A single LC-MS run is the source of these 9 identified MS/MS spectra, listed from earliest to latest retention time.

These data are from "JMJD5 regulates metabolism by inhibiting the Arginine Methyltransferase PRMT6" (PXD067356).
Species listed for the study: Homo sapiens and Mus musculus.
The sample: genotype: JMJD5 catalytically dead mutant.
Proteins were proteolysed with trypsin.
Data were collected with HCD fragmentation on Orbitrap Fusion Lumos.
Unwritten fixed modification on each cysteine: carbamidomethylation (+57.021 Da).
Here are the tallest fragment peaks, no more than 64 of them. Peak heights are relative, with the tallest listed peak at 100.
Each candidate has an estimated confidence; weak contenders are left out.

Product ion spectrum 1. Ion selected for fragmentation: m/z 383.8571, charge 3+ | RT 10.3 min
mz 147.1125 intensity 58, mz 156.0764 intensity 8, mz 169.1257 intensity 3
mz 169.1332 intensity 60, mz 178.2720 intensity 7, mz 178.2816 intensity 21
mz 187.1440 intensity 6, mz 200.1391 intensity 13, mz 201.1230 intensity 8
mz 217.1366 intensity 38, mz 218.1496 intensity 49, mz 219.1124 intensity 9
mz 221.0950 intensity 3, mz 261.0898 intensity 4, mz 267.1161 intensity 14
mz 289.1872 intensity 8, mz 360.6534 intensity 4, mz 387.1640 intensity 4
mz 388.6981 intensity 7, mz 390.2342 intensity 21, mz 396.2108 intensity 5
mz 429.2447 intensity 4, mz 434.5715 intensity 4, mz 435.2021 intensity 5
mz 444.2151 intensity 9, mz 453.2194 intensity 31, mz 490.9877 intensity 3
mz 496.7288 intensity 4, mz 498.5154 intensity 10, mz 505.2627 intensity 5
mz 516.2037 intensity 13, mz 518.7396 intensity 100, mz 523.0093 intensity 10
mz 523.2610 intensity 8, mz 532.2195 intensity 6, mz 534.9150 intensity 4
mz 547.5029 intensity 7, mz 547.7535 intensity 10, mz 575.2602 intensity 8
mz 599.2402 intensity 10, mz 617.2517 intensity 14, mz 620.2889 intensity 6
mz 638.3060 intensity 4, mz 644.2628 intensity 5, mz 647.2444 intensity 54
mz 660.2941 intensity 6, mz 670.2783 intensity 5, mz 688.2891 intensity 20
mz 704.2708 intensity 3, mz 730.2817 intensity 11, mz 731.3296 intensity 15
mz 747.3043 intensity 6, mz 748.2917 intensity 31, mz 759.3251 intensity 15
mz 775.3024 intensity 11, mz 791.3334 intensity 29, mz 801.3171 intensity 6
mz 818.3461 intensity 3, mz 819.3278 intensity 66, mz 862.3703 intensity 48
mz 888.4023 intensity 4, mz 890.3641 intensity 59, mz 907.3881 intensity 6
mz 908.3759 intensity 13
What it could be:
1) IMERDDTAAK (confident)
Explained intensity: 36%
Bonds covered: 9 of 9
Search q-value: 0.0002
Organism: Homo sapiens
Peak annotations: 147.1125 -> y(1) | 200.1391 -> y(2)-H2O | 201.1230 -> y(2)-NH3 | 217.1366 -> a(2) | 218.1496 -> y(2) | 289.1872 -> y(3) | 387.1640 -> RDD internal | 388.6981 -> y(7) 2+ | 390.2342 -> y(4) | 444.2151 -> y(8)-H2O 2+ | 453.2194 -> y(8) 2+ | 505.2627 -> y(5) | 516.2037 -> ERDD internal | 518.7396 -> y(9) 2+ | 532.2195 -> MERD internal | 620.2889 -> y(6) | 888.4023 -> y(8)-NH3

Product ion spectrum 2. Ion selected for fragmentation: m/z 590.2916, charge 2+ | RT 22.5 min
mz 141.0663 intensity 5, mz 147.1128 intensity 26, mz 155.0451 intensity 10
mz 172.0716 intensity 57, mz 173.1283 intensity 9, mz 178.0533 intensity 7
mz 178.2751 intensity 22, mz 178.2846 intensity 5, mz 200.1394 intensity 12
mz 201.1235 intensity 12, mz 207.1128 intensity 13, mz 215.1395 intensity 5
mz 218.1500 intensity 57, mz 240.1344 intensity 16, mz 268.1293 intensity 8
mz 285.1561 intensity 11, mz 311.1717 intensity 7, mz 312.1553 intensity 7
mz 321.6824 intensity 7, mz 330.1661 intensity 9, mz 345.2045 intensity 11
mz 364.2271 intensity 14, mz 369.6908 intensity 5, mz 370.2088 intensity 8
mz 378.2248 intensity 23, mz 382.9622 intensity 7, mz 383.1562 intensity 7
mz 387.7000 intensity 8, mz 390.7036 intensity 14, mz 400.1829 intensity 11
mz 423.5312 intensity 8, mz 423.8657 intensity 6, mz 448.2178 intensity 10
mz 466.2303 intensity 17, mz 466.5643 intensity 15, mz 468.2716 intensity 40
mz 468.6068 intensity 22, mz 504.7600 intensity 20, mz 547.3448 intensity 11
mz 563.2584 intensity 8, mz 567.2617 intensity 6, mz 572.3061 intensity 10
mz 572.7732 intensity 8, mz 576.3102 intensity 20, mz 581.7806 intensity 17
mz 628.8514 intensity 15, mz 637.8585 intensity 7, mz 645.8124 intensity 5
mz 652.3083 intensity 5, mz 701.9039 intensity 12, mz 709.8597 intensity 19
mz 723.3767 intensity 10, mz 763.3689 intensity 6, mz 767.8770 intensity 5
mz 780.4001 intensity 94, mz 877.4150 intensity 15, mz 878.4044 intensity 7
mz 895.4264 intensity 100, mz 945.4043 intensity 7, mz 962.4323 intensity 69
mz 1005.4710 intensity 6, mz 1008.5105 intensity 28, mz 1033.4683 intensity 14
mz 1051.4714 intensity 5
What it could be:
1) GNLDGFSRDAK (confident)
Explained intensity: 61%
Bonds covered: 7 of 10
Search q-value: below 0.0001
Peak annotations: 147.1128 -> y(1) | 155.0451 -> b(2)-NH3 | 172.0716 -> b(2) | 200.1394 -> y(2)-H2O | 201.1235 -> y(2)-NH3 | 218.1500 -> y(2) | 268.1293 -> b(3)-NH3 | 285.1561 -> b(3) | 383.1562 -> b(4)-NH3 | 390.7036 -> y(7) 2+ | 400.1829 -> b(4) | 448.2178 -> y(8) 2+ | 504.7600 -> y(9) 2+ | 576.3102 -> y(5) | 581.7806 -> p-NH3 2+ | 723.3767 -> y(6) | 763.3689 -> y(7)-NH3 | 780.4001 -> y(7) | 877.4150 -> y(8)-H2O | 878.4044 -> y(8)-NH3 | 895.4264 -> y(8) | 945.4043 -> b(9)-NH3 | 962.4323 -> b(9) | 1005.4710 -> a(10) | 1008.5105 -> y(9) | 1033.4683 -> b(10)

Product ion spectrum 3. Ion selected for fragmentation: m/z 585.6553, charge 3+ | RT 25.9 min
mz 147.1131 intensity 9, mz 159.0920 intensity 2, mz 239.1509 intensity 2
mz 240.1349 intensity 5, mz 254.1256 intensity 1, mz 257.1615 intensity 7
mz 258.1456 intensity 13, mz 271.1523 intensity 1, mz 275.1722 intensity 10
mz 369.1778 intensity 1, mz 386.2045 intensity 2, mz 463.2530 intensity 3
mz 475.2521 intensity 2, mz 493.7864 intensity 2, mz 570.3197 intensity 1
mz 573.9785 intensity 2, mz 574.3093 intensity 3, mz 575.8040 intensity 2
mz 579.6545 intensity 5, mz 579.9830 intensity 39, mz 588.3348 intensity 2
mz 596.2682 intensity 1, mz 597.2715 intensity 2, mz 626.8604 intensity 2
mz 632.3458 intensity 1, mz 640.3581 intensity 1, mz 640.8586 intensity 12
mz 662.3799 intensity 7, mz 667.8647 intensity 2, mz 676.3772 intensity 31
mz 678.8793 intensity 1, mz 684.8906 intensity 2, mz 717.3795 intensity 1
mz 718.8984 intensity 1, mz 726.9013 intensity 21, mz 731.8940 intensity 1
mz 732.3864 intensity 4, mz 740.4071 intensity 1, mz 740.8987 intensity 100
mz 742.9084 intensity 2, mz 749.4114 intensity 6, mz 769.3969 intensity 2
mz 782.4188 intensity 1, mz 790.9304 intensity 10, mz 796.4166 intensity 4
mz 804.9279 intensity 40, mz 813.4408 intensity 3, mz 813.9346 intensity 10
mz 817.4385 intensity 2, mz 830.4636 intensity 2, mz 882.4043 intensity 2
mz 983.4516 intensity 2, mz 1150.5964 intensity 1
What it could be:
1) NRQLQERLELAEQK (confident)
Explained intensity: 78%
Bonds covered: 11 of 13
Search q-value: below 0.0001
Peak annotations: 147.1131 -> y(1) | 254.1256 -> b(2)-NH3 | 257.1615 -> y(2)-H2O | 258.1456 -> y(2)-NH3 | 271.1523 -> b(2) | 275.1722 -> y(2) | 386.2045 -> y(3)-H2O | 463.2530 -> b(7) 2+ | 475.2521 -> y(4) | 493.7864 -> y(8) 2+ | 575.8040 -> b(9)-NH3 2+ | 579.6545 -> p-H2O 3+ | 579.9830 -> p-NH3 3+ | 588.3348 -> y(5) | 632.3458 -> b(10)-NH3 2+ | 640.3581 -> b(5) | 640.8586 -> b(10) 2+ | 667.8647 -> b(11)-NH3 2+ | 676.3772 -> b(11) 2+ | 678.8793 -> y(11) 2+ | 717.3795 -> y(6) | 731.8940 -> b(12)-H2O 2+ | 732.3864 -> b(12)-NH3 2+ | 740.8987 -> b(12) 2+ | 742.9084 -> y(12) 2+ | 769.3969 -> b(6) | 796.4166 -> b(13)-NH3 2+ | 804.9279 -> b(13) 2+ | 813.4408 -> y(7)-NH3 | 830.4636 -> y(7) | 1150.5964 -> b(9)-NH3

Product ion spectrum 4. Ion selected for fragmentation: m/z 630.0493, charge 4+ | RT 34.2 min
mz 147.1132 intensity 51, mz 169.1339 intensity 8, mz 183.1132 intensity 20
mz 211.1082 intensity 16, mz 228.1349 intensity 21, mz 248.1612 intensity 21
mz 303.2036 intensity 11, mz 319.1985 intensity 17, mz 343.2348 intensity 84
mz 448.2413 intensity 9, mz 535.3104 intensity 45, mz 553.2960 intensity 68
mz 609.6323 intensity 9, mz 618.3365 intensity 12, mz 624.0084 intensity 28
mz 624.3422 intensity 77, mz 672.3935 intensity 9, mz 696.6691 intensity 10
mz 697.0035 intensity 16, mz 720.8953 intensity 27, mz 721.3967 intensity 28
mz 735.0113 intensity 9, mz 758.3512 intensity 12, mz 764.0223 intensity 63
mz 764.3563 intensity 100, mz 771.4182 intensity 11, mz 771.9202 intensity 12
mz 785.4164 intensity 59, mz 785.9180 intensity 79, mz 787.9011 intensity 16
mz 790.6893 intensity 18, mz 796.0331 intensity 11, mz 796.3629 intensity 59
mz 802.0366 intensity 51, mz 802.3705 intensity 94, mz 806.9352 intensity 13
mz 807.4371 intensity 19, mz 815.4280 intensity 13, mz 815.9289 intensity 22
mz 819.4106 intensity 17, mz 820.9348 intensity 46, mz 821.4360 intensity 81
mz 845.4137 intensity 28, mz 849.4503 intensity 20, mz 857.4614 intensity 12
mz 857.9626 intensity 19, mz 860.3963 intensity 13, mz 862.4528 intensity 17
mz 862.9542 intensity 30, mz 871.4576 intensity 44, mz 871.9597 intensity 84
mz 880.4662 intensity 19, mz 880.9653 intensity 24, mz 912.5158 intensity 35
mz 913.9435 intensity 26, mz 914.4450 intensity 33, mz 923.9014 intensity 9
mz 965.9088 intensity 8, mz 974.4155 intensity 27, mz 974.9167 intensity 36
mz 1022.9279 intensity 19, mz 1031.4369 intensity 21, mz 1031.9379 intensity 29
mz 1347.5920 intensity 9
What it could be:
1) LNSDNFHDANANRGGFDLTDPVK (fairly confident)
Explained intensity: 33%
Bonds covered: 10 of 22
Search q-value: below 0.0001
Organism: Homo sapiens
Peak annotations: 147.1132 -> y(1) | 211.1082 -> b(2)-NH3 | 228.1349 -> b(2) | 343.2348 -> y(3) | 609.6323 -> y(17) 3+ | 672.3935 -> y(6) | 696.6691 -> y(19) 3+ | 697.0035 -> y(19) 3+ 13C | 735.0113 -> y(20) 3+ | 764.0223 -> y(21) 3+ | 764.3563 -> y(21) 3+ 13C | 787.9011 -> y(15) 2+ | 802.0366 -> y(22) 3+ | 802.3705 -> y(22) 3+ 13C | 845.4137 -> y(16) 2+ | 913.9435 -> y(17) 2+ | 914.4450 -> y(17) 2+ 13C

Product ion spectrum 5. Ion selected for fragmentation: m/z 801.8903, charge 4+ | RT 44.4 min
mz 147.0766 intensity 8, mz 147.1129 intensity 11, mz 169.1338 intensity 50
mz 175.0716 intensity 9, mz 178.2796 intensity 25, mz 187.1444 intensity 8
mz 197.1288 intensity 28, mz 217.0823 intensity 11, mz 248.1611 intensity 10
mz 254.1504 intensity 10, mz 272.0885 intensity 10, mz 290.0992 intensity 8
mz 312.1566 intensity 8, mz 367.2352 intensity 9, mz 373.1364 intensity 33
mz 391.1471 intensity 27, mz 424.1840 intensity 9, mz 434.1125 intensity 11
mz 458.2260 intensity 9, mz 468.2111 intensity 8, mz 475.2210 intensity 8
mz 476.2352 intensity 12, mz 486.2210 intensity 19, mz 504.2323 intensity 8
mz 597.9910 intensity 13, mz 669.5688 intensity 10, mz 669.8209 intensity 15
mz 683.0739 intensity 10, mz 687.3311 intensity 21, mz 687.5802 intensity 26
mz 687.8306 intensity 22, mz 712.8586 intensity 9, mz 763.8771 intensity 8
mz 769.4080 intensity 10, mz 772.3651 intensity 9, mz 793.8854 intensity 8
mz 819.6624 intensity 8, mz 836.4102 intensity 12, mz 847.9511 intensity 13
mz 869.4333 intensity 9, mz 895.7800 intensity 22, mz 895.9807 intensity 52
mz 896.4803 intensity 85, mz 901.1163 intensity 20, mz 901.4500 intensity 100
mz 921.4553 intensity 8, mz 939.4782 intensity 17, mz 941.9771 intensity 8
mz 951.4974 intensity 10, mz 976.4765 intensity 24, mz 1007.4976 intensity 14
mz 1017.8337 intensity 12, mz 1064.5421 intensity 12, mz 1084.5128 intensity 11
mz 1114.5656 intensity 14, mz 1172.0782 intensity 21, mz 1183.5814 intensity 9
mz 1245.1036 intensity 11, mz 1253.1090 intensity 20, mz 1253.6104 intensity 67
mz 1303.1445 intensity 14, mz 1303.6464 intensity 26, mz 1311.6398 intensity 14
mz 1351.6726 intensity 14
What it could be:
1) SSDTLPVYDTLMFCASRNTDRIHIYTK (fairly confident)
Explained intensity: 17%
Bonds covered: 7 of 26
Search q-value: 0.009
Organism: Homo sapiens
Peak annotations: 147.0766 -> a(2) | 147.1129 -> y(1) | 175.0716 -> b(2) | 248.1611 -> y(2) | 272.0885 -> b(3)-H2O | 290.0992 -> b(3) | 373.1364 -> b(4)-H2O | 391.1471 -> b(4) | 476.2352 -> a(5) | 486.2210 -> b(5)-H2O | 504.2323 -> b(5) | 901.1163 -> y(22) 3+ | 1253.1090 -> y(20) 2+

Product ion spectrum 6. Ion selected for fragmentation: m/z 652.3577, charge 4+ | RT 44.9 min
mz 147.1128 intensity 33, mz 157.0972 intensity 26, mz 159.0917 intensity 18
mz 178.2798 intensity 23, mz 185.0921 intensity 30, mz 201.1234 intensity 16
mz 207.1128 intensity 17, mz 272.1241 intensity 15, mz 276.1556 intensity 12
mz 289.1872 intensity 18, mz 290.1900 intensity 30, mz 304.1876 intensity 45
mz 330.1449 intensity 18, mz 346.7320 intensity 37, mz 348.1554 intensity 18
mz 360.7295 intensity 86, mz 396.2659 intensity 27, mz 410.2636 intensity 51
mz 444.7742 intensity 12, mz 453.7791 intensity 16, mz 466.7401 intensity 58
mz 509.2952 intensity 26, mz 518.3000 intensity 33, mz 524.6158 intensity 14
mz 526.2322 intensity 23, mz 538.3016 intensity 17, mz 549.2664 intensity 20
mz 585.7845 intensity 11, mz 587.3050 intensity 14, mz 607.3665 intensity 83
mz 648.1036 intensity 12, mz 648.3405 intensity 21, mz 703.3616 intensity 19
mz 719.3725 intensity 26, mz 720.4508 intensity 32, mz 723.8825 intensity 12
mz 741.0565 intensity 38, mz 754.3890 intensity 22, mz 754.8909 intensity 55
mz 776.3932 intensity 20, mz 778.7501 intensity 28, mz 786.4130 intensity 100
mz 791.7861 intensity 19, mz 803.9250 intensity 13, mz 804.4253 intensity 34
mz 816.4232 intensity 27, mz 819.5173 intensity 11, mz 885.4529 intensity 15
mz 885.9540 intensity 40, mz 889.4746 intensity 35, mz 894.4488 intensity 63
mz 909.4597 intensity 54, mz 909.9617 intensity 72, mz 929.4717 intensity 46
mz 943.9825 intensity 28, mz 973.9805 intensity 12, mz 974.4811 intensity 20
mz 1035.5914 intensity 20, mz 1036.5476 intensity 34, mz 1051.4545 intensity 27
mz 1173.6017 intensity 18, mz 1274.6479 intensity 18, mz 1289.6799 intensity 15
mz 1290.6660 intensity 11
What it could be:
1) ISRIHLVSEPSITHFLQVSWEK (confident)
Explained intensity: 52%
Bonds covered: 15 of 21
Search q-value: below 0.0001
Organism: Homo sapiens
Peak annotations: 147.1128 -> y(1) | 157.0972 -> PS-CO internal | 159.0917 -> imm(W) | 185.0921 -> PS internal | 201.1234 -> b(2) | 276.1556 -> y(2) | 304.1876 -> b(5) 2+ | 360.7295 -> b(6) 2+ | 410.2636 -> b(7) 2+ | 444.7742 -> b(8)-H2O 2+ | 453.7791 -> b(8) 2+ | 509.2952 -> b(9)-H2O 2+ | 518.3000 -> b(9) 2+ | 524.6158 -> y(13) 3+ | 549.2664 -> y(4) | 587.3050 -> y(9) 2+ | 607.3665 -> b(5) | 648.1036 -> p-NH3 4+ | 648.3405 -> y(5) | 720.4508 -> b(6) | 776.3932 -> y(6) | 786.4130 -> y(13) 2+ | 819.5173 -> b(7) | 885.4529 -> y(15)-H2O 2+ | 889.4746 -> y(7) | 894.4488 -> y(15) 2+ | 943.9825 -> y(16) 2+ | 1035.5914 -> b(9) | 1036.5476 -> y(8) | 1173.6017 -> y(9) | 1274.6479 -> y(10)

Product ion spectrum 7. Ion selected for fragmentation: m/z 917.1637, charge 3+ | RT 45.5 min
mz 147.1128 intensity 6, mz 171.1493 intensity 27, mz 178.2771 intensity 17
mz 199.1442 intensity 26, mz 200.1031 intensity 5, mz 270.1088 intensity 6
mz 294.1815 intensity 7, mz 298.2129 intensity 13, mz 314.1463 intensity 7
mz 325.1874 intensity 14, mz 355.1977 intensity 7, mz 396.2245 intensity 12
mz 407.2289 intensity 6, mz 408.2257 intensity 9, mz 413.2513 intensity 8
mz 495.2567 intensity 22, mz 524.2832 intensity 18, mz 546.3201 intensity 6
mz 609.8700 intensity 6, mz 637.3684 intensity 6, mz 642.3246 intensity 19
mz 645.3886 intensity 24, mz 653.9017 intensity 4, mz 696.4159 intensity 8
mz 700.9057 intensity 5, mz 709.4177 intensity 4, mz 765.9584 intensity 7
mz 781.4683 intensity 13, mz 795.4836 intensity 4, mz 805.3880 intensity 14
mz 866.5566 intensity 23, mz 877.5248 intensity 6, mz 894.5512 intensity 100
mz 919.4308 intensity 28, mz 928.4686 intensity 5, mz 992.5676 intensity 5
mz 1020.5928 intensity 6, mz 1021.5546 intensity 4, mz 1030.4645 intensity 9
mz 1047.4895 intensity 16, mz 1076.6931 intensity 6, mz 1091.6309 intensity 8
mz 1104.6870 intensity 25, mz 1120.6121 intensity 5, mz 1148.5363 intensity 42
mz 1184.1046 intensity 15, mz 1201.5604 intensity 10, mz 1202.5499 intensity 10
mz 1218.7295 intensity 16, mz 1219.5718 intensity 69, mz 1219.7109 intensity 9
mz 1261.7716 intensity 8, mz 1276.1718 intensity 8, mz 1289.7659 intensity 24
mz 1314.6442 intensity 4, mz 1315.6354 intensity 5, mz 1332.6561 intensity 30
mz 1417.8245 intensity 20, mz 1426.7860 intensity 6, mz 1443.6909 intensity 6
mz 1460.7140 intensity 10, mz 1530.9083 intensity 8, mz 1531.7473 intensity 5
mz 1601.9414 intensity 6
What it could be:
1) VVVVNRNLPLNAQIATQNYFSNFK (confident)
Explained intensity: 86%
Bonds covered: 18 of 23
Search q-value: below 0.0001
Organism: Homo sapiens
Peak annotations: 147.1128 -> y(1) | 171.1493 -> a(2) | 199.1442 -> b(2) | 200.1031 -> AQ internal | 294.1815 -> y(2) | 298.2129 -> b(3) | 314.1463 -> NAQ internal | 325.1874 -> NLP internal | 396.2245 -> PLNA internal | 408.2257 -> y(3) | 495.2567 -> y(4) | 524.2832 -> PLNAQ internal | 609.8700 -> b(11) 2+ | 637.3684 -> PLNAQI internal | 642.3246 -> y(5) | 645.3886 -> b(12) 2+ | 700.9057 -> b(13)-NH3 2+ | 709.4177 -> b(13) 2+ | 765.9584 -> b(14) 2+ | 781.4683 -> b(7) | 805.3880 -> y(6) | 866.5566 -> a(8) | 877.5248 -> b(8)-NH3 | 894.5512 -> b(8) | 919.4308 -> y(7) | 928.4686 -> y(16) 2+ | 1030.4645 -> y(8)-NH3 | 1047.4895 -> y(8) | 1076.6931 -> a(10) | 1104.6870 -> b(10) | 1148.5363 -> y(9) | 1201.5604 -> y(10)-H2O | 1202.5499 -> y(10)-NH3 | 1218.7295 -> b(11) | 1219.5718 -> y(10) | 1261.7716 -> a(12) | 1276.1718 -> y(22) 2+ | 1289.7659 -> b(12) | 1314.6442 -> y(11)-H2O | 1315.6354 -> y(11)-NH3 | 1332.6561 -> y(11) | 1417.8245 -> b(13) | 1443.6909 -> y(12)-NH3 | 1460.7140 -> y(12) | 1530.9083 -> b(14) | 1531.7473 -> y(13) | 1601.9414 -> b(15)

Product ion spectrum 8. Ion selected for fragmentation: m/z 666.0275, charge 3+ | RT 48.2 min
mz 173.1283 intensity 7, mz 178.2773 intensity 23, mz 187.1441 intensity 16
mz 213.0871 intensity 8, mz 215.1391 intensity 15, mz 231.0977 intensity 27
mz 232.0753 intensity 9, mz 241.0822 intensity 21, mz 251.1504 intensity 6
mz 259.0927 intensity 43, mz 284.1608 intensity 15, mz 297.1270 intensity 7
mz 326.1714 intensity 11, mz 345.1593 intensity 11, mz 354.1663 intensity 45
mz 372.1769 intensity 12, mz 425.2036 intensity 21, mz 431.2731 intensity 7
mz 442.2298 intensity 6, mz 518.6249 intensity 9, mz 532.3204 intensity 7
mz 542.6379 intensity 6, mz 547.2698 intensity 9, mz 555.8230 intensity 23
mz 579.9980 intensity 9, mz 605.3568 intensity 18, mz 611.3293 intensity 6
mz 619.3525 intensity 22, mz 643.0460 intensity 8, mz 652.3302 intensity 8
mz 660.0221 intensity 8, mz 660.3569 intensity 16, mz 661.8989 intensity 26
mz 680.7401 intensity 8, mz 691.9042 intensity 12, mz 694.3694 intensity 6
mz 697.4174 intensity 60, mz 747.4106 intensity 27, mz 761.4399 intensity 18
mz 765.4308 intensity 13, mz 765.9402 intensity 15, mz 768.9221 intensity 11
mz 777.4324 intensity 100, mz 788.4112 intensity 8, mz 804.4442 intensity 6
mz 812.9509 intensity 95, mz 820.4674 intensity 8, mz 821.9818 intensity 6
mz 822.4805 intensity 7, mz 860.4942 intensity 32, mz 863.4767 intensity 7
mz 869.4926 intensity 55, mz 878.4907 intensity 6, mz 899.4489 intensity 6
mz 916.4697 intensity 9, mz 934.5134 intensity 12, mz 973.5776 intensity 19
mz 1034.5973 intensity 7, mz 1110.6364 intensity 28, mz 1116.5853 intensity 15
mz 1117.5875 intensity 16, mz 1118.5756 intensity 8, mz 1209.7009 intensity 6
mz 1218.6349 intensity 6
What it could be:
1) EELACALVHILQSTGRAK (confident)
Explained intensity: 70%
Bonds covered: 13 of 17
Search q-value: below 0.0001
Peak annotations: 231.0977 -> a(2) | 232.0753 -> AC internal | 241.0822 -> b(2)-H2O | 251.1504 -> HI internal | 259.0927 -> b(2) | 345.1593 -> LAC internal | 354.1663 -> b(3)-H2O | 372.1769 -> b(3) | 425.2036 -> b(4)-H2O | 431.2731 -> y(4) | 532.3204 -> y(5) | 555.8230 -> y(10) 2+ | 579.9980 -> y(16) 3+ | 605.3568 -> y(11) 2+ | 619.3525 -> y(6) | 660.0221 -> p-H2O 3+ | 660.3569 -> p-NH3 3+ | 661.8989 -> y(12) 2+ | 697.4174 -> y(13) 2+ | 747.4106 -> y(7) | 768.9221 -> y(14)-NH3 2+ | 777.4324 -> y(14) 2+ | 804.4442 -> y(15)-NH3 2+ | 812.9509 -> y(15) 2+ | 860.4942 -> y(8) | 869.4926 -> y(16) 2+ | 916.4697 -> b(17)-H2O 2+ | 973.5776 -> y(9) | 1110.6364 -> y(10) | 1118.5756 -> b(10)-H2O | 1209.7009 -> y(11)

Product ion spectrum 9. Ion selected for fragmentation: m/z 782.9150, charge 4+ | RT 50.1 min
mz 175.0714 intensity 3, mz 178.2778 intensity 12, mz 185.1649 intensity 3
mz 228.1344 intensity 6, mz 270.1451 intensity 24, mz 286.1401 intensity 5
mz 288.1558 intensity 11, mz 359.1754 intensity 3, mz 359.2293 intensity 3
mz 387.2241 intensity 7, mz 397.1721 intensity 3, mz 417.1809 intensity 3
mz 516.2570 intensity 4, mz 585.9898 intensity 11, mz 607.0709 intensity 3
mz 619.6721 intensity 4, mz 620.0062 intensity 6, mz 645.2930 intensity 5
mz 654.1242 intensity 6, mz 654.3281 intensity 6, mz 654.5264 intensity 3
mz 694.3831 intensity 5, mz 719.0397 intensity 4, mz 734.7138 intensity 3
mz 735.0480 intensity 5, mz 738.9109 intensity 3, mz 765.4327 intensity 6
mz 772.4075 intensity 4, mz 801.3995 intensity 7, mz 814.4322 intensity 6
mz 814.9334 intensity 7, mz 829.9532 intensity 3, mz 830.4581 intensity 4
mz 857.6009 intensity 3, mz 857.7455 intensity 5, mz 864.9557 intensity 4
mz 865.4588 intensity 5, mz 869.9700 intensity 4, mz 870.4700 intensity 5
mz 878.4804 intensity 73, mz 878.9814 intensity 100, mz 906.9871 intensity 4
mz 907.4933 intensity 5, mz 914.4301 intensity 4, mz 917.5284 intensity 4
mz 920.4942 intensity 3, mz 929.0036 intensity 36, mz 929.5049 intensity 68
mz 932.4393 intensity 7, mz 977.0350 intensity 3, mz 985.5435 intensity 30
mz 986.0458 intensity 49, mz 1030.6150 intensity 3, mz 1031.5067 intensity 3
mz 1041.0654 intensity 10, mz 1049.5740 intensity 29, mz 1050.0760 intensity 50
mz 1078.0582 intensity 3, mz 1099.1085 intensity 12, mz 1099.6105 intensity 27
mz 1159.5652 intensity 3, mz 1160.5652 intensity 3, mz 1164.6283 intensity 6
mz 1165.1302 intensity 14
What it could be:
1) SSIVEDGLMVQITPETMNGLRLALREQK (fairly confident)
Explained intensity: 83%
Bonds covered: 11 of 27
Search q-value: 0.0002
Organism: Homo sapiens
Peak annotations: 175.0714 -> b(2) | 270.1451 -> b(3)-H2O | 286.1401 -> DGL internal | 288.1558 -> b(3) | 359.1754 -> MVQ internal | 359.2293 -> a(4) | 387.2241 -> b(4) | 417.1809 -> DGLM internal | 585.9898 -> y(15) 3+ | 619.6721 -> y(16) 3+ | 620.0062 -> y(16) 3+ 13C | 765.4327 -> y(13) 2+ | 801.3995 -> b(8) | 829.9532 -> y(14) 2+ | 830.4581 -> y(14) 2+ 13C | 869.9700 -> y(15)-NH3 2+ | 870.4700 -> y(15)-NH3 2+ 13C | 878.4804 -> y(15) 2+ | 878.9814 -> y(15) 2+ 13C | 914.4301 -> b(9)-H2O | 920.4942 -> y(16)-NH3 2+ | 929.0036 -> y(16) 2+ | 929.5049 -> y(16) 2+ 13C | 932.4393 -> b(9) | 977.0350 -> y(17)-NH3 2+ | 985.5435 -> y(17) 2+ | 986.0458 -> y(17) 2+ 13C | 1031.5067 -> b(10) | 1041.0654 -> y(18)-NH3 2+ | 1049.5740 -> y(18) 2+ | 1050.0760 -> y(18) 2+ 13C | 1099.1085 -> y(19) 2+ | 1099.6105 -> y(19) 2+ 13C | 1159.5652 -> b(11) | 1160.5652 -> b(11) 13C | 1164.6283 -> y(20) 2+ | 1165.1302 -> y(20) 2+ 13C